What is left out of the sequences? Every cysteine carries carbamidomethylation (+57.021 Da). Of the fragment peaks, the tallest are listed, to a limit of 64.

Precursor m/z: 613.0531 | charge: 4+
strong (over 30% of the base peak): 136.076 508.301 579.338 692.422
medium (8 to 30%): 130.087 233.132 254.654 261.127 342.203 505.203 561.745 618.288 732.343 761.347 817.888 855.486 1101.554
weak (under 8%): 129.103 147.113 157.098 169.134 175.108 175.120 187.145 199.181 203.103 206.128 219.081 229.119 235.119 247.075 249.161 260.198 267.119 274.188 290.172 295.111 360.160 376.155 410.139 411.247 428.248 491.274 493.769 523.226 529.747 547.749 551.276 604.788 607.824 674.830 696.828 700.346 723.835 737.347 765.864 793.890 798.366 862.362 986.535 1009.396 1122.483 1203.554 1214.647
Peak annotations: 129.103 [y1-H2O] | 130.087 [y1-NH3] | 136.076 [immonium Y] | 147.113 [y1] | 723.835 [b12-NH3(2+)]
Candidate sequences:
1) KSYLSDYQDILHLMFAFDNK with an M+1 precursor	0.45
2) MAKYQAAVSKQSSSTNYTNELK	0.10
Measured neutral mass: 2448.183 Da (M+1 peak)

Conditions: Sample from Homo sapiens. The peptide ions were fragmented by HCD.